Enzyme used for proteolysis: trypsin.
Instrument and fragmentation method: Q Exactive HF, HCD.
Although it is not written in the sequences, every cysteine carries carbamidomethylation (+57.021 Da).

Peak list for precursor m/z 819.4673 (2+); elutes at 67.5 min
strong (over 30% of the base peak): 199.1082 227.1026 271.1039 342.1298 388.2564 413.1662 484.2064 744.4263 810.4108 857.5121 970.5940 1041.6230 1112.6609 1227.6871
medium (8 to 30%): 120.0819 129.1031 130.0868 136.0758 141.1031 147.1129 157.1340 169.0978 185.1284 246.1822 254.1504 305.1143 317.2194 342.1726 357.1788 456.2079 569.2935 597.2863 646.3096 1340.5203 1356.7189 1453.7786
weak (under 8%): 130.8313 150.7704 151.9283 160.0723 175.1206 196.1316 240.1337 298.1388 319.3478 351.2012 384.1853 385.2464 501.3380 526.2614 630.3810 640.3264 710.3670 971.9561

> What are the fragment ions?
129.10: y1-H2O, 130.09: y1-NH3, 141.10: int. AP-CO, 147.11: y1, 157.13: a2, 169.10: int. AP, 185.13: b2, 199.11: int. PE-CO, 227.10: int. PE, 246.18: y2, 298.14: int. APE, 317.22: y3, 342.13: int. PED, 357.18: int. LNE, 388.26: y4, 413.17: int. APED, 484.21: int. PEDAA, 501.34: y5, 569.29: a6, 597.29: b6, 630.38: y6, 744.43: y7, 857.51: y8, 970.59: y9, 1041.62: y10, 1112.66: y11, 1227.69: y12, 1356.72: y13, 1453.78: y14

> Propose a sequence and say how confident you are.
IAPEDAAILNELAAVK 90%

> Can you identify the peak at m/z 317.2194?
For m/z 317.2194, the assignment is y3: the last 3 residues (AVK), charge 1+.

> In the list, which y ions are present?
y1, y2, y3, y4, y5, y6, y7, y8, y9, y10, y11, y12, y13 and y14.